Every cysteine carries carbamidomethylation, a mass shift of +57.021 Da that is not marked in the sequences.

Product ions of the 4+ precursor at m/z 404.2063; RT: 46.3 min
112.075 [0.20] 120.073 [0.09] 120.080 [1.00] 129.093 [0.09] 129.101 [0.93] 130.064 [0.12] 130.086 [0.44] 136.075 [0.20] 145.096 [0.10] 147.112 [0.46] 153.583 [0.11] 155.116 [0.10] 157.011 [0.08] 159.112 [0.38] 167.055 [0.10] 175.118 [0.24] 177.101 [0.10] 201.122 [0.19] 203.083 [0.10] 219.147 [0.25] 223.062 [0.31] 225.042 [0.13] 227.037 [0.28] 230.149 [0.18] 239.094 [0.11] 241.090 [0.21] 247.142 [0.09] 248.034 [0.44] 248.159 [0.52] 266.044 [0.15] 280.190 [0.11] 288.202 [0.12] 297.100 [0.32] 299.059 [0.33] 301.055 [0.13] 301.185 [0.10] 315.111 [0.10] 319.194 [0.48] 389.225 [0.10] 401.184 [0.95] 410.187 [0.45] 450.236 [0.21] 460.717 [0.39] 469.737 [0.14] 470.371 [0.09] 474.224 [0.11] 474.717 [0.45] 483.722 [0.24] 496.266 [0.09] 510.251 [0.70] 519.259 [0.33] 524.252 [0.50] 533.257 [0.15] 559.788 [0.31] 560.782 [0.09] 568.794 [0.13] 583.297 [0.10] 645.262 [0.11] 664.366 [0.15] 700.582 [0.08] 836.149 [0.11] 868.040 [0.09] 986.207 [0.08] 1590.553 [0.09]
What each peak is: y1 = 147.112; y2 = 248.159; y3 = 319.194; y4 = 450.236; b6²⁺ = 410.187; b7²⁺ = 483.722; b8²⁺ = 533.257; y1-H2O = 129.101; y1-NH3 = 130.086; y2-H2O = 230.149; y3-H2O = 301.185; b5-H2O = 645.262; b6-H2O²⁺ = 401.184; b7-H2O²⁺ = 474.717; b8-H2O²⁺ = 524.252; internal-MA = 203.083; internal-FV-CO = 219.147; internal-FV = 247.142; imm. F = 120.080
Candidate peptides:
  EFRDDRFVVMATK 99%
Modifications: none | Formula: C71H112N20O21S | Monoisotopic mass: 1612.8032 Da | Mass error: -4.4 ppm | Bonds covered: 7 of 12 | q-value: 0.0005 | Organism: Nitrospira moscoviensis | Precursor neutral mass: 1612.796 Da | Stretches of unproven order: E1-R6

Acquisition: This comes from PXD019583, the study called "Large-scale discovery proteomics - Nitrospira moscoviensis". This sample is of Nitrospira moscoviensis origin. Proteins were subjected to digestion with trypsin. The mass spectrometer was Q Exactive.